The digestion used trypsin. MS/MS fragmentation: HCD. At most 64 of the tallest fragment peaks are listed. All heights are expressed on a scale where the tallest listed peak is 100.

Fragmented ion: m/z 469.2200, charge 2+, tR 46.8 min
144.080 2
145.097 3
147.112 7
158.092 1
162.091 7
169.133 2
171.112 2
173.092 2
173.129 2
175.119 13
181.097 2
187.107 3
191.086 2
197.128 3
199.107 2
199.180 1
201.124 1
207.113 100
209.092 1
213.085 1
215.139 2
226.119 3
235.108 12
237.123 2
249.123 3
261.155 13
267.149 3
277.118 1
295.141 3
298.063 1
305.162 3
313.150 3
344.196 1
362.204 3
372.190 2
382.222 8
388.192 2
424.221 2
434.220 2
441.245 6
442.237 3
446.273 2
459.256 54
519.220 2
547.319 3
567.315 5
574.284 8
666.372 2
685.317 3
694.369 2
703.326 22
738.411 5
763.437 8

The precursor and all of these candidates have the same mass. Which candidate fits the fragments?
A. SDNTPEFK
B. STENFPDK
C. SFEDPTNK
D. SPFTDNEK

Best fit: C

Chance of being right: 90%
Ions assigned: y1 (147.112) | y2 (261.155) | y3 (362.204) | y4 (459.256) | y5 (574.284) | y6 (703.326) | b2 (235.108) | y3-H2O (344.196) | y4-H2O (441.245) | y6-H2O (685.317) | a2 (207.113) | internal-PT-CO (171.112) | internal-PT-H2O (181.097) | internal-PT (199.107) | internal-FE-CO (249.123) | internal-FE (277.118) | internal-PTN-H2O (295.141) | internal-PTN (313.150)